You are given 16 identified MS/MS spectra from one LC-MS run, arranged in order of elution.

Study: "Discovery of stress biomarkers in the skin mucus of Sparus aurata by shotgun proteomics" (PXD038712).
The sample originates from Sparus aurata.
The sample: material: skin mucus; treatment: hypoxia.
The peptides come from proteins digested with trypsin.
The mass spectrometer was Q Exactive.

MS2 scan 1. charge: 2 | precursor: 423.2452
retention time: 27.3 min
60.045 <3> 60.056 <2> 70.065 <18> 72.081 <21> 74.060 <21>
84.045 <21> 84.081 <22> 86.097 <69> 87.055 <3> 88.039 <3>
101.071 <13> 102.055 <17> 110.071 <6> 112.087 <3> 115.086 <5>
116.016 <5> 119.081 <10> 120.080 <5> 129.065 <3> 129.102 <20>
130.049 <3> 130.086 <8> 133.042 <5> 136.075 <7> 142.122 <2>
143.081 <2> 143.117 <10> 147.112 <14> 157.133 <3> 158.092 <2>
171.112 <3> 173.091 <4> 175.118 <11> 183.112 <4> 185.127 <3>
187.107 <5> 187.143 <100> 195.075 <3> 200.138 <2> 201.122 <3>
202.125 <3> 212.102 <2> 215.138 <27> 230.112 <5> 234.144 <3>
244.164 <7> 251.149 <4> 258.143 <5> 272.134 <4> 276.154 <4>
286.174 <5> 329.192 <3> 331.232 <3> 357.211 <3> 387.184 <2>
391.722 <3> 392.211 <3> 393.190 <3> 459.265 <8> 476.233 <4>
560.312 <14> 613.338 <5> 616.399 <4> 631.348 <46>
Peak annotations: y1 = 175.118; y4 = 459.265; y5 = 560.312; y6 = 631.348; b2 = 215.138; b3 = 286.174; y1-NH3 = 158.092; y2-NH3 = 272.134; y6-H2O = 613.338; a1 = 74.060; a2 = 187.143; GL-CO internal = 143.117; LA-CO internal = 157.133; GL internal = 171.112; AT internal = 173.091; LA internal = 185.127; ATG-H2O internal = 212.102; ATG internal = 230.112; imm L/I = 86.097; imm N = 87.055; imm R-NH3 = 112.087
Peptide: TLATGLNR
Match confidence: very high, 99%

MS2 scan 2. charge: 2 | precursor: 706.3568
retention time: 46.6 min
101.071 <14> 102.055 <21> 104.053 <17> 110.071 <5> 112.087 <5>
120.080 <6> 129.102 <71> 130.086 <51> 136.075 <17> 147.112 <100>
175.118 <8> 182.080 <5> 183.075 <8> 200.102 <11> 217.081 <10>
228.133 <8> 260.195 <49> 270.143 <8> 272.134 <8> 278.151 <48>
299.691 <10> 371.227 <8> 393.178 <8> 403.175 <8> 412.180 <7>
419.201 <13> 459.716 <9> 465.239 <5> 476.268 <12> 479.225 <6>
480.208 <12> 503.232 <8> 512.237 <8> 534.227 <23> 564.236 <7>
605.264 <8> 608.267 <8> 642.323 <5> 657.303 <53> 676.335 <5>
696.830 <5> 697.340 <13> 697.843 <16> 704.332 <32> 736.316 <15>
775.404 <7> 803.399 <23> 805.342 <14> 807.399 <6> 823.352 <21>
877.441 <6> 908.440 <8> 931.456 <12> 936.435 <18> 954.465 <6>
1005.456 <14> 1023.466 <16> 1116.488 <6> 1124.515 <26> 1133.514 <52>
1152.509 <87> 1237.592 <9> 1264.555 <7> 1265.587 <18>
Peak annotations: y1 = 147.112; y2 = 260.195; y4 = 476.268; b2 = 272.134; b4 = 564.236; b6 = 736.316; b7 = 823.352; b7++ = 412.180; b8 = 936.435; b9 = 1023.466; b9++ = 512.237; b10 = 1152.509; b11 = 1265.587; y1-H2O = 129.102; y1-NH3 = 130.086; y3-H2O = 371.227; y11-H2O = 1237.592; b7-H2O = 805.342; b7-H2O++ = 403.175; b8-H2O++ = 459.716; b9-H2O = 1005.456; b9-H2O++ = 503.232; a8 = 908.440; a10 = 1124.515; precursor-H2O++ = 697.340; precursor-NH3++ = 697.843; SE internal = 217.081; imm E = 102.055; imm R-NH3 = 112.087; imm Y = 136.075
Peptide: RDYETASLSEIK
Match confidence: very high, 99%
Probable second peptide in the scan: RFDDAVVQSDMK/2 at m/z 705.84, with y2 = 278.151; y3 = 393.178; b3 = 419.201; y4 = 480.208; b4 = 534.227; b5 = 605.264; y5 = 608.267; b6 = 704.332; b7 = 803.399; y8 = 877.441; b8 = 931.456; b10 = 1133.514; b11 = 1264.555

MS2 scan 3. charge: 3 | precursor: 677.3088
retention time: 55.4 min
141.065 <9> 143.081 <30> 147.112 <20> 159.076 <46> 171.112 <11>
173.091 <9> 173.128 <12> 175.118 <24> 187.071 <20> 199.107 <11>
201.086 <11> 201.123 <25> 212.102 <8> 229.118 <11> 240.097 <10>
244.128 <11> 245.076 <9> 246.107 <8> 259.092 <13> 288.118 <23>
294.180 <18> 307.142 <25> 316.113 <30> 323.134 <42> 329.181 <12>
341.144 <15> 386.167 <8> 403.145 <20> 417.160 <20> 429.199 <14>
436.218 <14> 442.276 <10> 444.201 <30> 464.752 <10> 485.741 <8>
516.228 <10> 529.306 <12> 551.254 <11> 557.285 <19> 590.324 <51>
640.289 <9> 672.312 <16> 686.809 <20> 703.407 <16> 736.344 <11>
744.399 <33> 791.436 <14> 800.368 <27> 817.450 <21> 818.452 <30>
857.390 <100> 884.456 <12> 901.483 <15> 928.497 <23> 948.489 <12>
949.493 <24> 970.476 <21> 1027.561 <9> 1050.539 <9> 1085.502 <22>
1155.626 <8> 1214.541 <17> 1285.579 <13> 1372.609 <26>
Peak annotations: y1 = 147.112; y2 = 307.142; y3 = 444.201; y4 = 557.285; y5 = 672.312; y7 = 800.368; y8 = 857.390; y8++ = 429.199; y9 = 970.476; y9++ = 485.741; y10 = 1085.502; y11 = 1214.541; y12 = 1285.579; y13 = 1372.609; y13++ = 686.809; y14++ = 736.344; b2 = 143.081; b3 = 244.128; b7-H2O = 640.289; TGE internal = 288.118; GEE internal = 316.113; SAED internal = 403.145; TGEE internal = 417.160
Peptide: AATGEEVSAEDLGGADLHC(+57.02)K
Match confidence: very high, 99%
Probable second peptide in the scan: TGSGTMNLGGSLTR/2 at m/z 676.33, with b2 = 159.076; y1 = 175.118; b3 = 246.107; y6 = 590.324; y7 = 703.407; y8 = 817.450; y9 = 948.489

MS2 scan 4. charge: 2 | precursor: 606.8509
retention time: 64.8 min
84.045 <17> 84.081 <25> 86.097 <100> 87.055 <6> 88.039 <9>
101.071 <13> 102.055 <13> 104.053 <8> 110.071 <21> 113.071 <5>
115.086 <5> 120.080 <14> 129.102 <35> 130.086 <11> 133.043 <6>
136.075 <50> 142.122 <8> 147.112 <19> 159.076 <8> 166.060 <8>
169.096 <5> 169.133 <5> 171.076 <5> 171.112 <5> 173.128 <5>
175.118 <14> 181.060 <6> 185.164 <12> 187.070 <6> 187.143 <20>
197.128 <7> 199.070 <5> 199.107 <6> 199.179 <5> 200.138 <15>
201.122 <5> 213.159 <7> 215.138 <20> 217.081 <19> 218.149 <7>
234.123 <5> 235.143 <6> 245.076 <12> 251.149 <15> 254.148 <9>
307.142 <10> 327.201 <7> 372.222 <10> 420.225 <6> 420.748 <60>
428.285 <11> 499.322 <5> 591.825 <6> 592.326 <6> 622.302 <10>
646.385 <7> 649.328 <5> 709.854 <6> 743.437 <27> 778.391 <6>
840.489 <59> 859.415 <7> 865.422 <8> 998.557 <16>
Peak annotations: y1 = 175.118; y6 = 646.385; y7 = 743.437; y7++ = 372.222; y8 = 840.489; y8++ = 420.748; y10 = 998.557; b2 = 215.138; b2-H2O = 197.128; b3-H2O = 254.148; a2 = 187.143; imm L/I = 86.097
Peptide: LTGTPPASLISR
Match confidence: high, 90%
Probable second peptide in the scan: EGYSGVAMLC(+57.02)K/2 at m/z 607.78, with y1 = 147.112; b2 = 187.070; y2 = 307.142; y3 = 420.225; y5 = 622.302; y7 = 778.391; y8 = 865.422

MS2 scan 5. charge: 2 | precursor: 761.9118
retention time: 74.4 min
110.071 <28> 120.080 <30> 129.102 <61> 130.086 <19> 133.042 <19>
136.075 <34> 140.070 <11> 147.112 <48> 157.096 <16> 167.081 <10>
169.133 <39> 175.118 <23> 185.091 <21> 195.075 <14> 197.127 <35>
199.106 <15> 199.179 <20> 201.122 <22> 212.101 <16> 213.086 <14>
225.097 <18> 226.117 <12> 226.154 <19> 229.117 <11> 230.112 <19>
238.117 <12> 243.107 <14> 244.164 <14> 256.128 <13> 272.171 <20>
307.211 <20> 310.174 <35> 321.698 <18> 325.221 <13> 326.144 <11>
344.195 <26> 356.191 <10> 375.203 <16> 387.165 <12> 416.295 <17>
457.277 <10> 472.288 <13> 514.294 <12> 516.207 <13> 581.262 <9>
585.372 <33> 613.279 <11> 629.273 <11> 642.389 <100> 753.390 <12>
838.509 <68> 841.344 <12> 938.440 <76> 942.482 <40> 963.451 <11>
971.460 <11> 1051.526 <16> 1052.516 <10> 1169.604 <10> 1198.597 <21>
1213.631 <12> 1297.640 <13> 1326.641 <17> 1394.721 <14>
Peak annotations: y1 = 147.112; y2 = 310.174; y5 = 613.279; y8 = 938.440; y9 = 1051.526; y10 = 1198.597; y12 = 1394.721; b2 = 226.154; b3 = 325.221; b4 = 472.288; b5 = 585.372; b11 = 1213.631; y1-H2O = 129.102; y1-NH3 = 130.086; b3-H2O = 307.211; precursor-NH3++ = 753.390; PVF internal = 344.195; PVFL internal = 457.277; PVESTD internal = 629.273; imm F = 120.080; imm Y = 136.075
Peptide: KPVFLPVESTDYK
Match confidence: very high, 99%

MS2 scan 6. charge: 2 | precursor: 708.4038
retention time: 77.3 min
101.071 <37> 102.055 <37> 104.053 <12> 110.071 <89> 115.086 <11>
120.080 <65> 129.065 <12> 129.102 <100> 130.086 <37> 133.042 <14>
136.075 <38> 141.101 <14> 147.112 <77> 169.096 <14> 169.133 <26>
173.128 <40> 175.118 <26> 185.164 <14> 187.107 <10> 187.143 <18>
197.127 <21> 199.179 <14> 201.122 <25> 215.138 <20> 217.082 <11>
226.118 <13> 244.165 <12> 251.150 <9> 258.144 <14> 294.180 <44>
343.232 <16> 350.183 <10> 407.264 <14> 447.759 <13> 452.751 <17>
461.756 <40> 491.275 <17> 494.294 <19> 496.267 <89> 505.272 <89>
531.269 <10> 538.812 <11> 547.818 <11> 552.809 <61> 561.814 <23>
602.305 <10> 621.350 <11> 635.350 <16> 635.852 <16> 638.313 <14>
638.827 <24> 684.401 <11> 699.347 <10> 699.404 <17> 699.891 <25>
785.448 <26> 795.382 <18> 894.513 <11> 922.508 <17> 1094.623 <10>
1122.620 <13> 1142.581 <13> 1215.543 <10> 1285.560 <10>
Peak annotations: y1 = 147.112; y2 = 294.180; y3 = 407.264; y4 = 494.294; b6 = 684.401; b7 = 785.448; b8 = 922.508; b8++ = 461.756; b9++ = 505.272; b10 = 1122.620; b10++ = 561.814; b11++ = 635.350; y1-H2O = 129.102; y1-NH3 = 130.086; y11-H2O++ = 621.350; b8-H2O++ = 452.751; b9-H2O++ = 496.267; b10-H2O++ = 552.809; a8 = 894.513; a10 = 1094.623; precursor-NH3++ = 699.891; VS-H2O internal = 169.096; SL-CO internal = 173.128; VS internal = 187.107; LT-CO internal = 187.143; LT-H2O internal = 197.127; SL internal = 201.122; LT internal = 215.138; imm E = 102.055; imm H = 110.071; imm F = 120.080; b11++ isotope = 635.852
Peptide: RVSVELTHSLFK
Match confidence: very high, 99%

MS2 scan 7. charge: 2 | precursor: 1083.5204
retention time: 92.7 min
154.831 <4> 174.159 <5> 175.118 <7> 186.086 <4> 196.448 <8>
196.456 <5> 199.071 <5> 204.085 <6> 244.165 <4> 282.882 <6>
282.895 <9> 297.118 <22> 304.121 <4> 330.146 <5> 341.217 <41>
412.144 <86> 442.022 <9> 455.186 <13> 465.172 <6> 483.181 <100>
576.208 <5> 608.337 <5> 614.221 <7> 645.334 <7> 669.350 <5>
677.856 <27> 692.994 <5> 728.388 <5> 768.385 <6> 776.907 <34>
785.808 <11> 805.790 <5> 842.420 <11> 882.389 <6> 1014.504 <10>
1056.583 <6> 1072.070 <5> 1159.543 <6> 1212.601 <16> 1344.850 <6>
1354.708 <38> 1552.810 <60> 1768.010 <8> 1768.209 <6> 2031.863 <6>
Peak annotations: y2 = 244.165; y3 = 341.217; y10 = 1056.583; y13 = 1354.708; y13++ = 677.856; y14++ = 728.388; y15 = 1552.810; y15++ = 776.907; y16++ = 842.420; b3 = 297.118; b4 = 412.144; b5 = 483.181; b6 = 614.221; y13-NH3++ = 669.350; b5-H2O = 465.172; a5 = 455.186; GQ internal = 186.086; MPT internal = 330.146
Peptide: (-17.03)-QGQDAMPTPNSAMSALNKPPK
Match confidence: high, 90%

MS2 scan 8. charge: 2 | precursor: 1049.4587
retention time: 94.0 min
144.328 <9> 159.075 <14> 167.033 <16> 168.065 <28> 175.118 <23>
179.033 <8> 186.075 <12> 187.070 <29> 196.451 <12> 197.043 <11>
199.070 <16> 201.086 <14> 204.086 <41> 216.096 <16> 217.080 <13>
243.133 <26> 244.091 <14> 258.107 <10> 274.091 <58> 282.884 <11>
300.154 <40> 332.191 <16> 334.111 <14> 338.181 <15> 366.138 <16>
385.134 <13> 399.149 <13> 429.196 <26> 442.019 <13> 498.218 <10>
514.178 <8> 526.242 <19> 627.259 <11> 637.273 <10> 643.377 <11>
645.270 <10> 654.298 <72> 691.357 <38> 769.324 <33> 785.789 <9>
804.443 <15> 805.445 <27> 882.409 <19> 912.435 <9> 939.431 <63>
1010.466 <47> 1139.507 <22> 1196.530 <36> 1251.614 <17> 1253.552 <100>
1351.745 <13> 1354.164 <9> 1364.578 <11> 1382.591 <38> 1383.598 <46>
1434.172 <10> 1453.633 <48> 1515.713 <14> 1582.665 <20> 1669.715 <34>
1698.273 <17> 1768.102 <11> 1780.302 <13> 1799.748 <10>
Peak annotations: y1 = 175.118; y2 = 338.181; y4 = 526.242; y5 = 654.298; y6 = 769.324; y7 = 882.409; y8 = 939.431; y9 = 1010.466; y10 = 1139.507; y11 = 1196.530; y12 = 1253.552; y13 = 1382.591; y14 = 1453.633; y15 = 1582.665; y16 = 1669.715; b2 = 187.070; b3 = 300.154; b4 = 429.196; b6 = 645.270; y5-NH3 = 637.273; y13-H2O = 1364.578; b5-H2O = 498.218; b6-H2O = 627.259; a2 = 159.075; ES-H2O internal = 199.070; EA internal = 201.086; DQ-CO internal = 216.096; ES internal = 217.080; LE internal = 243.133; DQ internal = 244.091; AEG internal = 258.107; y13 isotope = 1383.598
Peptide: DALESEAEGGEAGLDQGMYR
Match confidence: very high, 99%

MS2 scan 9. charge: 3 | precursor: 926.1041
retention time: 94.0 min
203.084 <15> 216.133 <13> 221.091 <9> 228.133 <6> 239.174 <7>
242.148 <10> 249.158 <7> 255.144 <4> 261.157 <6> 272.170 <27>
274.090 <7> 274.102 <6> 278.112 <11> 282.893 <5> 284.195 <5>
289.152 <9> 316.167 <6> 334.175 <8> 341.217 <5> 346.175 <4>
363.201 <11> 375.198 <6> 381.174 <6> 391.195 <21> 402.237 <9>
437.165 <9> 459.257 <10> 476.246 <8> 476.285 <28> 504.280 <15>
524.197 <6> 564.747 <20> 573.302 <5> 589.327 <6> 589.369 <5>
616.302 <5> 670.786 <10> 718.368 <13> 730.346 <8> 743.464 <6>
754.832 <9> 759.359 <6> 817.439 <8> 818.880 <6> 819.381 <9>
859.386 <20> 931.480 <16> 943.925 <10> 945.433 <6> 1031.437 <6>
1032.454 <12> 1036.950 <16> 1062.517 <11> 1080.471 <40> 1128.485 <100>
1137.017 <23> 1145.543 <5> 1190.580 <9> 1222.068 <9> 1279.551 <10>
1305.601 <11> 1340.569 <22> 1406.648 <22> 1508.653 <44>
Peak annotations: y2 = 272.170; y6 = 616.302; y7 = 730.346; y8 = 859.386; y10 = 1031.437; y11 = 1128.485; y11++ = 564.747; y13 = 1340.569; y13++ = 670.786; y15 = 1508.653; y15++ = 754.832; y16++ = 818.880; y18++ = 943.925; y20++ = 1036.950; y21++ = 1080.471; y22++ = 1137.017; y24++ = 1222.068; b3 = 334.175; b4 = 391.195; b5 = 504.280; y2-NH3 = 255.144; b3-H2O = 316.167; a4 = 363.201; a5 = 476.285; SK internal = 216.133; GY internal = 221.091; SGE internal = 274.102; GYG internal = 278.112; GLL internal = 284.195; PAPD internal = 381.174; SGEY internal = 437.165; y16++ isotope = 819.381
Peptide: LGYGLLSGEYSKPAPDPGDENGASEPR
Match confidence: very high, 99%
Probable second peptide in the scan: AMLQTDQMNVELTAER/2 at m/z 925.44, with b2 = 203.084; y3 = 375.198; y4 = 476.246; y5 = 589.327; y6 = 718.368; y7 = 817.439; y8 = 931.480; y9 = 1062.517; y10 = 1190.580; y11 = 1305.601; y12 = 1406.648

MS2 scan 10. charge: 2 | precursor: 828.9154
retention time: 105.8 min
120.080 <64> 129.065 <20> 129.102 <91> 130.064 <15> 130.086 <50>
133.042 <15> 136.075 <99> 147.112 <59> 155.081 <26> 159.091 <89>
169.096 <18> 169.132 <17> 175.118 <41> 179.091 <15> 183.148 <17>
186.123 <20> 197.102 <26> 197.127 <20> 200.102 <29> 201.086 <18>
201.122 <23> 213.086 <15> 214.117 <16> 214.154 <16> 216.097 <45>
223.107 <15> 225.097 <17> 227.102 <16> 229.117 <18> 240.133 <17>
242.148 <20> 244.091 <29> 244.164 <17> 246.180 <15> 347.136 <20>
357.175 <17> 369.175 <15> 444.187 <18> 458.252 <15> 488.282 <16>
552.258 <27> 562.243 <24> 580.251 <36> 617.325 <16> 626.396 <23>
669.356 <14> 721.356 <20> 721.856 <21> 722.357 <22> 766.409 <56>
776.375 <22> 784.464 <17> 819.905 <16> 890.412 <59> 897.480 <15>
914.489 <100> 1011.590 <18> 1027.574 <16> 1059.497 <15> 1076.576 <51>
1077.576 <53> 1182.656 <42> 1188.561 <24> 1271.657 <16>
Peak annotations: y1 = 147.112; y4 = 488.282; y5 = 617.325; y8 = 914.489; y9 = 1027.574; b2 = 201.086; b4 = 444.187; y1-H2O = 129.102; y1-NH3 = 130.086; precursor-H2O++ = 819.905; GAD internal = 244.091; GADL internal = 357.175; imm W = 159.091
Peptide: AEWGADLPTVENNLK
Match confidence: very high, 99%

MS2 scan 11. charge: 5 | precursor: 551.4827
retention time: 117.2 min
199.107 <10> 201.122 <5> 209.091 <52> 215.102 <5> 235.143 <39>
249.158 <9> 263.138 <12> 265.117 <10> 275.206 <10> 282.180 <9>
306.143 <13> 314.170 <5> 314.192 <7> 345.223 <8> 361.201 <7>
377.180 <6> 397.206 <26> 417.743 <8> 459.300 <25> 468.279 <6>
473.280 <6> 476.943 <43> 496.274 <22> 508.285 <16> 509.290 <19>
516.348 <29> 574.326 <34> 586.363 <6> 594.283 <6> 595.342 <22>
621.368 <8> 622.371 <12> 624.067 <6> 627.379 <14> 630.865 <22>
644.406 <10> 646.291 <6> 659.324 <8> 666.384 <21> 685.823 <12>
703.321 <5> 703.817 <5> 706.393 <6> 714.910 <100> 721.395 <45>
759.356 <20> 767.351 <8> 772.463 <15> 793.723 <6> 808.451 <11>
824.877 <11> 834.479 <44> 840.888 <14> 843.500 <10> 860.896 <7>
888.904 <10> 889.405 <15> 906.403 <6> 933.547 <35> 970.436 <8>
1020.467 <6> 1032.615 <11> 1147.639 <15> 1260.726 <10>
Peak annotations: y2 = 275.206; y5 = 516.348; y6 = 644.406; y8 = 772.463; y9 = 843.500; b2 = 263.138; y6-NH3 = 627.379; y6-NH3++ = 314.192; b6-H2O++ = 377.180; a2 = 235.143
Peptide: VYLEEHHPDRVQEFMAGAQGALKK
Match confidence: high, 90%
Probable second peptide in the scan: EPPALDVVIFDGVRK/3 at m/z 552.31, with y4 = 459.300; y5 = 574.326; y6 = 721.395; y7 = 834.479; y8 = 933.547; y9 = 1032.615; y10 = 1147.639; y11 = 1260.726

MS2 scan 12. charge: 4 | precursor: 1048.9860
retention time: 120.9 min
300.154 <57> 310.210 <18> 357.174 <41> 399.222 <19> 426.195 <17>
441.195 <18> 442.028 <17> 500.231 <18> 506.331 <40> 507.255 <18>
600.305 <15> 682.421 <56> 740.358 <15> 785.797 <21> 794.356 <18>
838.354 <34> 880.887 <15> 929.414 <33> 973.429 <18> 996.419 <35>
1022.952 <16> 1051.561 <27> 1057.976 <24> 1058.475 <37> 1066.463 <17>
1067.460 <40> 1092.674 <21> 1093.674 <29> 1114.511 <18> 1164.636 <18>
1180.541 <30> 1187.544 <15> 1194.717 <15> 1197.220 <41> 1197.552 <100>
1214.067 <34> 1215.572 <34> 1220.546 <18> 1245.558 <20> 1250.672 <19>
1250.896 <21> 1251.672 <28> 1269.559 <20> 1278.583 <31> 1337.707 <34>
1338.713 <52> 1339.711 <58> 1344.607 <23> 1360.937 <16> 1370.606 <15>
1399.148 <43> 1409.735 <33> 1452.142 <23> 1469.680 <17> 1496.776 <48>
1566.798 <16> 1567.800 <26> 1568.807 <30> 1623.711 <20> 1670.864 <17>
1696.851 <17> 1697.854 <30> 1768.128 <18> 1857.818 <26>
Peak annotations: y4 = 507.255; y7 = 838.354; y9 = 996.419; y10 = 1067.460; y11 = 1180.541; y15 = 1623.711; y16++ = 880.887; y17 = 1857.818; y17++ = 929.414; y27++ = 1469.680; y33+++ = 1197.220; b3 = 357.174; b4-H2O = 426.195; PVL internal = 310.210; y33+++ isotope = 1197.552
Peptide: IDQSC(+57.02)PTVC(+57.02)GHAAPVLDIQWSPHDDNVIASASEDC(+57.02)TVK
Match confidence: high, 90%

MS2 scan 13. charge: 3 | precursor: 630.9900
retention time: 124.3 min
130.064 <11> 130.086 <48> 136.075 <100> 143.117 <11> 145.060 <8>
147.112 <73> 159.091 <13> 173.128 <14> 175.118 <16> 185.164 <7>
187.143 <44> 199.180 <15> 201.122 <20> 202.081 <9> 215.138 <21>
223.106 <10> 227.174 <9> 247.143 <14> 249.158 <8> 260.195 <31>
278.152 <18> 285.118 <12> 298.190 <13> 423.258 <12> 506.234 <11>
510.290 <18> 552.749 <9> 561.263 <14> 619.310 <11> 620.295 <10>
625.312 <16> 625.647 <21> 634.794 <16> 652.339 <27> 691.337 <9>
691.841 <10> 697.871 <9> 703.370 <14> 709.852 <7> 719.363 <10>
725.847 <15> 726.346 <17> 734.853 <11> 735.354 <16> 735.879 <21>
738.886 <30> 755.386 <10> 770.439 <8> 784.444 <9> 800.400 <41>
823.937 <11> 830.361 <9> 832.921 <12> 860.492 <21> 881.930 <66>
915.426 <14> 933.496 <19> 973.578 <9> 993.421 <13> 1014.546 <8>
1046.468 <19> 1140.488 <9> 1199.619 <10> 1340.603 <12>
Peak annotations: y1 = 147.112; y2 = 260.195; y3 = 423.258; y4 = 510.290; y6 = 770.439; y13++ = 735.879; y14++ = 800.400; y15++ = 881.930; b10++ = 561.263; b11++ = 634.794; b12++ = 691.337; b13++ = 734.853; y1-NH3 = 130.086; b10-NH3++ = 552.749; b13-H2O++ = 725.847; b13-NH3++ = 726.346; precursor-NH3+++ = 625.312; IS-CO internal = 173.128; IS internal = 201.122; imm Y = 136.075; precursor-NH3+++ isotope = 625.647; b12++ isotope = 691.841; b13++ isotope = 735.354
Peptide: KYEGGREVSDFISYLK
Match confidence: very high, 99%

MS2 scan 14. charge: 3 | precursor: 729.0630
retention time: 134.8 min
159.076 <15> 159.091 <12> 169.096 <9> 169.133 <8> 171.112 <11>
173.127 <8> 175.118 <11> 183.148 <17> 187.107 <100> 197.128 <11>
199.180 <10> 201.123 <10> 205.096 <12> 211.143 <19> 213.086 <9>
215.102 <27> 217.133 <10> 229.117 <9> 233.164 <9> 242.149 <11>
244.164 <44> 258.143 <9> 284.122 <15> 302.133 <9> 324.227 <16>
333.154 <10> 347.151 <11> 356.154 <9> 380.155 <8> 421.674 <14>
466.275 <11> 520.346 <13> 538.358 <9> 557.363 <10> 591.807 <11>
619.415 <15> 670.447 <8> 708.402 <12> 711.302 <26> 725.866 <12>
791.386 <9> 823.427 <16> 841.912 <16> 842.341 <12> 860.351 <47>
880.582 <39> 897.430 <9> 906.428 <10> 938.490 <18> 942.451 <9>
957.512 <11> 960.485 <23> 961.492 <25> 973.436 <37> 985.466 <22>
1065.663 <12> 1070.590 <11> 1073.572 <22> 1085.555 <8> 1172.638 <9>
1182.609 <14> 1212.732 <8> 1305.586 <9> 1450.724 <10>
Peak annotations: y2 = 244.164; y5 = 557.363; y6 = 670.447; y8 = 880.582; y10 = 1065.663; y11 = 1212.732; b9 = 860.351; b10 = 973.436; b13 = 1305.586; b8-H2O = 711.302; b8-H2O++ = 356.154; b9-H2O = 842.341; b9-H2O++ = 421.674; PLL internal = 324.227; FGQ internal = 333.154; PLLIT internal = 538.358
Peptide: HAGSSTSTMLFGQPLLITVPK
Match confidence: high, 90%

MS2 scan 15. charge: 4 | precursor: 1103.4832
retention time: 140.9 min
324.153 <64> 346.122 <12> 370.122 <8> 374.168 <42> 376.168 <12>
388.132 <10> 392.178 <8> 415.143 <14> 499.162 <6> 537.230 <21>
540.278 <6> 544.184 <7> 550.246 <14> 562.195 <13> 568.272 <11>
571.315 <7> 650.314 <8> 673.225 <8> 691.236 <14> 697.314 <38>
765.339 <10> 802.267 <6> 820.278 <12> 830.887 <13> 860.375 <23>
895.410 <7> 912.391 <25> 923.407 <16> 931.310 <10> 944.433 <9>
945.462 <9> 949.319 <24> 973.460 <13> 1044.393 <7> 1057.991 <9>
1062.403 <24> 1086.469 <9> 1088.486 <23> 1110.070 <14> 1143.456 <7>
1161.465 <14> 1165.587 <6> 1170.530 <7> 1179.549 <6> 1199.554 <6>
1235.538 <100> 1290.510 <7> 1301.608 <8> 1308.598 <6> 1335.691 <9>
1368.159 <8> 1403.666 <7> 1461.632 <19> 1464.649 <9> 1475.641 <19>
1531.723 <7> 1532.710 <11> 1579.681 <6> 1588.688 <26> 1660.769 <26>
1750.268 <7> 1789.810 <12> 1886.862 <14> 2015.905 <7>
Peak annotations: y3 = 376.168; y7 = 912.391; y10 = 1235.538; y12 = 1461.632; b5 = 562.195; b6 = 691.236; b7 = 820.278; b8 = 949.319; b9 = 1062.403; b10 = 1161.465; b11 = 1290.510; b26++ = 1475.641; b28++ = 1588.688; b31++ = 1750.268; b4-H2O = 415.143; b5-H2O = 544.184; b6-H2O = 673.225; b7-H2O = 802.267; b8-H2O = 931.310; b9-H2O = 1044.393; b10-H2O = 1143.456; b28-H2O++ = 1579.681; PEP internal = 324.153; SEE internal = 346.122; EEE-H2O internal = 370.122; EPF internal = 374.168; EEE internal = 388.132; YID internal = 392.178; PFEY internal = 537.230; PEPPE internal = 550.246; PPEPF internal = 568.272; PFEYI internal = 650.314; PPEPFE internal = 697.314; PFEYID internal = 765.339
Peptide: DTSEEEEELVEPVSAHGPKIEEEEQEPEPPEPFEYIDE
Match confidence: high, 90%

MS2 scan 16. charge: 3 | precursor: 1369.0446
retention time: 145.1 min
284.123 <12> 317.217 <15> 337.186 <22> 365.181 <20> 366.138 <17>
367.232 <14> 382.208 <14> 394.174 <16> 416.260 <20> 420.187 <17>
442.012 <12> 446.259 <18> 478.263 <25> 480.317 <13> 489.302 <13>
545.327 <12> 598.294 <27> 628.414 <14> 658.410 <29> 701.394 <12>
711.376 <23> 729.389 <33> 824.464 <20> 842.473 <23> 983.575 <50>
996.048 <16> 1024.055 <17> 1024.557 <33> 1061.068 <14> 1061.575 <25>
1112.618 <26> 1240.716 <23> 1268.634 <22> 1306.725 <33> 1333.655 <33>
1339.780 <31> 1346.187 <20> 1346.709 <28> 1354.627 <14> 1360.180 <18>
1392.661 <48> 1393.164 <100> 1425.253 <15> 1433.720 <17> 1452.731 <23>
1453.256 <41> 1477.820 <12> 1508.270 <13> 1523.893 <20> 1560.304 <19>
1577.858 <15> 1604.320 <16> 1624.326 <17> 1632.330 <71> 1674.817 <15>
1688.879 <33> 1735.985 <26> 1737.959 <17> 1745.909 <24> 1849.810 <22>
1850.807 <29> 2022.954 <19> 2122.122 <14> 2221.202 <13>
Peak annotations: y3 = 317.217; y4 = 446.259; y5 = 545.327; y6 = 658.410; y9 = 983.575; y10 = 1112.618; y11 = 1240.716; y12 = 1339.780; y14 = 1523.893; y16 = 1735.985; y20++ = 1061.068; y30++ = 1560.304; y32++ = 1632.330; y33++ = 1688.879; b4 = 420.187; b7 = 729.389; b8 = 842.473; y29-NH3++ = 1508.270; b6-H2O = 598.294; b7-H2O = 711.376; b8-H2O = 824.464; a7 = 701.394; PDA internal = 284.123; GPVL internal = 367.232; QGPV internal = 382.208; PVLIG internal = 480.317; y20++ isotope = 1061.575
Peptide: SFQGPVLIGSSQGGVNIEDVAAENPDAIVKEPIDIVEGIK
Match confidence: high, 90%